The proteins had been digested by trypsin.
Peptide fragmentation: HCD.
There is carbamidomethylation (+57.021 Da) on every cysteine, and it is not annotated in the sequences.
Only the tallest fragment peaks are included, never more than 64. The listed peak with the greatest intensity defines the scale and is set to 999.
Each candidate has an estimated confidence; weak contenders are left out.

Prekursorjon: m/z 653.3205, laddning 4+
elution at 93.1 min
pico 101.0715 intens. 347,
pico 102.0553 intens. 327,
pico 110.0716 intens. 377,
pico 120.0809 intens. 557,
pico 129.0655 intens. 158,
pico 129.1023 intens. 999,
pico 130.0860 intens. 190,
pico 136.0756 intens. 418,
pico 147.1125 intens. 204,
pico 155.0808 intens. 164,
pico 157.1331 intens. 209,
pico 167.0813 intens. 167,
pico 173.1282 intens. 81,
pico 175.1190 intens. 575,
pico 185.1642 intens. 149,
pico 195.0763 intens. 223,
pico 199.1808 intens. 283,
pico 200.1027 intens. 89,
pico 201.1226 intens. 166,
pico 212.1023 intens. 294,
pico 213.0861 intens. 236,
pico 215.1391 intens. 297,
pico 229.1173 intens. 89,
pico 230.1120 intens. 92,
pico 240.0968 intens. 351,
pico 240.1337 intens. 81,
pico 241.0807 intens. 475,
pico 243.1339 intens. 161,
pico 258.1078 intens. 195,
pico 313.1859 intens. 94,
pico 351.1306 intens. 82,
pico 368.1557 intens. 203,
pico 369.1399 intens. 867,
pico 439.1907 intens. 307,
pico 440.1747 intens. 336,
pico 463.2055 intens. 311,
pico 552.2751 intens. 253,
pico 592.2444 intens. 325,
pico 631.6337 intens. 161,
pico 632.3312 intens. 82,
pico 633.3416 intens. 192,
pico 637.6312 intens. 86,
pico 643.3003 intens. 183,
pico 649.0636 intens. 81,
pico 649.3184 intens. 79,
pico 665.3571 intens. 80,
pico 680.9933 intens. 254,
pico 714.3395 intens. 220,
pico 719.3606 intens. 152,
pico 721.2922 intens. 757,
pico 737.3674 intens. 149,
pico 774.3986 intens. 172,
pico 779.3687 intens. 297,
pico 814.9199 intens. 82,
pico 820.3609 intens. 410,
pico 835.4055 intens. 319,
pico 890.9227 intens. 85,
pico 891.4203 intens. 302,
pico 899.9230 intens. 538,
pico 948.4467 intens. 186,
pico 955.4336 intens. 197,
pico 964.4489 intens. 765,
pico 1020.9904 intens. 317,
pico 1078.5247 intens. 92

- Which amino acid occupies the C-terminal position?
  R (arginine).

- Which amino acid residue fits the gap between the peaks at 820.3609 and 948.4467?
  A difference of 128.0858 is observed; it matches lysine (K), residue mass 128.0950.

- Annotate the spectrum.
    175.1190 y1+
  463.2055 y3+
  592.2444 y4+
  721.2922 y5+
  820.3609 y6+
  948.4467 y7+
  714.3395 y11++
  835.4055 y13++
  899.9230 y14++
  964.4489 y15++
  643.3003 y15+++
  1020.9904 y16++
  680.9933 y16+++
  258.1078 b2+
  890.9227 y14-H2O++
  891.4203 y14-NH3++
  955.4336 y15-H2O++
  240.0968 b2-H2O+
  241.0807 b2-NH3+
  368.1557 b3-H2O+
  369.1399 b3-NH3+
  439.1907 b4-H2O+
  440.1747 b4-NH3+
  552.2751 b5-H2O+
  665.3571 b6-H2O+
  101.0715 a1+
  230.1120 a2+
  649.0636 parent-NH3++++
  200.1027 int. QA
  201.1226 int. VE-CO
  215.1391 int. LE-CO
  229.1173 int. VE
  243.1339 int. LE
  313.1859 int. QAL
  102.0553 imm E
  110.0716 imm H
  649.3184 parent-NH3++++ isotope

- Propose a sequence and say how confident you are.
  1. QEQALLEEIERHGEKVEECQR | secure